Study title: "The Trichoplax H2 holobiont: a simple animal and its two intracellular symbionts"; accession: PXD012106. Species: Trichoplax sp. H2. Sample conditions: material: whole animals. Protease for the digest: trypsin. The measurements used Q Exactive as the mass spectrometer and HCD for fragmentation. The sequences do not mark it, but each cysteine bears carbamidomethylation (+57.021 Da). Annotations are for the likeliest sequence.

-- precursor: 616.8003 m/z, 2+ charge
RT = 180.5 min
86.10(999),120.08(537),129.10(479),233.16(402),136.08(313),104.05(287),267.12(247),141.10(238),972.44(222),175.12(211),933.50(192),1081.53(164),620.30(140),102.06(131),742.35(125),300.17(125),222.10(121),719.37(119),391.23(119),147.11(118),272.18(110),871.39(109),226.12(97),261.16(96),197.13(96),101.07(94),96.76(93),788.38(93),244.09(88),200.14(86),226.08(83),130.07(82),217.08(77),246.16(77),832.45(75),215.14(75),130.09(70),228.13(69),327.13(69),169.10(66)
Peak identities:
86.10: immonium L/I
102.06: immonium E
120.08: immonium F
136.08: immonium Y
175.12: y1
197.13: int(IT-H2O)
215.14: int(IT)
233.16: a2
246.16: y2
261.16: b2
620.30: b5-H2O
742.35: y6
871.39: y7
972.44: y8
Top candidate: FITEFYGEAR [99%]
PTMs: none
Chemical formula: C58H81N13O17
Mass error: -1.0 ppm
Intensity explained: 51%
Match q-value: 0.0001
Order taken from the database: F1-I2, F5-E8